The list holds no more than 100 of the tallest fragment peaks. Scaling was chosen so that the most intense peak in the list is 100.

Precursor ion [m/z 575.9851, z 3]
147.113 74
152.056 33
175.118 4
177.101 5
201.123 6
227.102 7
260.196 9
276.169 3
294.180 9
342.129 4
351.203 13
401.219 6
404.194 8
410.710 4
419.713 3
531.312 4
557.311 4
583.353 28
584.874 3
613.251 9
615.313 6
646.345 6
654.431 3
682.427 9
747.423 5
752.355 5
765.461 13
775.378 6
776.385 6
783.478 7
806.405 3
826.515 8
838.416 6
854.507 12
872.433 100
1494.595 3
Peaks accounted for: 147.113 is y(1) | 260.196 is y(2) | 531.312 is y(5) | 646.345 is y(6) | 775.378 is y(7) | 872.433 is y(8) | 583.353 is b(5) | 682.427 is b(6) | 783.478 is b(7) | 854.507 is b(8) | 765.461 is b(7)-H2O | 654.431 is a(6) | 826.515 is a(8) | 201.123 is internal VT | 227.102 is internal PE | 342.129 is internal PED
Shortlist:
- IRELAVTAPEDAAELK | 0.99
Theoretical neutral mass: 1724.9309 Da
Precursor mass error: +1.5 ppm
Matched intensity: 68%
Bond coverage: 9 of 15
Order taken from the database: I1-A5, A12-E14

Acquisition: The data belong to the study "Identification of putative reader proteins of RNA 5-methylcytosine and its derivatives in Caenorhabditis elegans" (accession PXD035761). Species of origin: Caenorhabditis elegans. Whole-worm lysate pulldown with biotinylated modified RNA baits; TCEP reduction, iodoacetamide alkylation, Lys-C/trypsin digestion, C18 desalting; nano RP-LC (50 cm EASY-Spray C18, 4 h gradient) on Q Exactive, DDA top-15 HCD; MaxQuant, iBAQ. Sample conditions: material: whole worm lysate, RNA bait pulldown; time: gravid adult; medium: NGM plates with E. coli HB101. The peptides come from proteins digested with trypsin. Spectra were acquired on Q Exactive. Fragment m/z values are singly charged equivalents where a charge could be assigned, and as recorded otherwise.